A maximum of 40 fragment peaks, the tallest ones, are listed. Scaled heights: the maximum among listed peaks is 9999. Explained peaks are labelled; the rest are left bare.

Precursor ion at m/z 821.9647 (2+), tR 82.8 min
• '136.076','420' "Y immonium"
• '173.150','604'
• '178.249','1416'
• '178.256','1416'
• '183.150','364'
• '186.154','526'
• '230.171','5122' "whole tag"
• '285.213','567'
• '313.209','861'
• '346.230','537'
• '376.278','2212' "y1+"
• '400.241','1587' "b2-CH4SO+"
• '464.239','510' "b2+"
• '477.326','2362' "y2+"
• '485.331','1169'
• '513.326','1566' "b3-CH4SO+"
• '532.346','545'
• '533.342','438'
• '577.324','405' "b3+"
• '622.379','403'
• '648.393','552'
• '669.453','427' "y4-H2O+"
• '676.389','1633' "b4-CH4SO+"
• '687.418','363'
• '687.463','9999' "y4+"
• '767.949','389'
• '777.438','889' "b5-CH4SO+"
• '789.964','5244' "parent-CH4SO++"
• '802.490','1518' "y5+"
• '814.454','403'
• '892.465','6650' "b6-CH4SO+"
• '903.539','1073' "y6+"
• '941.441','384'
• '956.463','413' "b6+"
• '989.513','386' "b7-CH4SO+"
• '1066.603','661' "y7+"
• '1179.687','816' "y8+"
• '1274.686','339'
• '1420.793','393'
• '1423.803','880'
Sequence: [+229.1629]-M[+15.9949]SLYTDPITK[+229.1629]
How sure: firm
Calculated mass: 1641.9053 Da
Explained intensity: 78%
Cleavages seen: 7 of 9
Species: Desulfitobacterium hafniense
Precursor neutral mass: 1641.915 Da
Order taken from the database: M1-S2, P7-I8

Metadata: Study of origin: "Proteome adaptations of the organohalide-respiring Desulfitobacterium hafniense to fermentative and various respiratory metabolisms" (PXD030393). Organism(s): Desulfitobacterium hafniense DCB-2. Experimental condition: strain: DCB-2; material: cells; extract: OFF-Gel peptide fraction; fraction: 06. The proteins were cleaved with trypsin. Note that the data were acquired on Orbitrap Fusion Lumos with HCD fragmentation.